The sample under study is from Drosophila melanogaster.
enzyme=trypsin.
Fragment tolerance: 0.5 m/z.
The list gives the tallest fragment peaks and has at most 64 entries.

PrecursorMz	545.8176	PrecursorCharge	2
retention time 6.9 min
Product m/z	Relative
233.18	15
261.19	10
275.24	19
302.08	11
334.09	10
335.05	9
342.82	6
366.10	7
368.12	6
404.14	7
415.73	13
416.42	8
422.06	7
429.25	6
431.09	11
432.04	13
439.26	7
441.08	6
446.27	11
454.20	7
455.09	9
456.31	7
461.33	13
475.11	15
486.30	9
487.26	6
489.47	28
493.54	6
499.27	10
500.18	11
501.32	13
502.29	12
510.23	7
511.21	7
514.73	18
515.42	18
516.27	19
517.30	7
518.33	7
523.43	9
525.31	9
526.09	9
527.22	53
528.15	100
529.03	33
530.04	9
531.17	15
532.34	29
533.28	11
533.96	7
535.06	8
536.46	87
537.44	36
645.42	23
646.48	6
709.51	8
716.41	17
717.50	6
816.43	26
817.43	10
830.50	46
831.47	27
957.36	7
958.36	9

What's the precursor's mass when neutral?
Take the m/z, subtract 1.00728, multiply what remains by 2, and you get 1089.621 Da.

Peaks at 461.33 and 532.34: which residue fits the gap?
The gap equals 71.01 and corresponds to alanine (A), which has a residue mass of 71.04.

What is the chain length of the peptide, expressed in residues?
10 residues.

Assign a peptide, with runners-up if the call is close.
LFNALAADKK
Posterior probability: 99%

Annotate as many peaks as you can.
* 233.18 = a2
* 261.19 = b2
* 275.24 = y2
* 415.73 = y8²⁺
* 429.25 = b4-NH3
* 446.27 = b4
* 461.33 = y4
* 489.47 = y9²⁺
* 532.34 = y5
* 533.28 = y5 13C
* 536.46 = precursor-H2O²⁺
* 645.42 = y6
* 646.48 = y6 13C
* 716.41 = y7
* 717.50 = y7 13C
* 816.43 = b8
* 817.43 = b8 13C
* 830.50 = y8
* 831.47 = y8 13C

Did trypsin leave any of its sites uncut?
1 (after K9).

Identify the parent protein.
Signal peptidase complex subunit 2 (Spase25, Q9VYY2), residues 182 to 191; it is shared, with other genes numbering 1.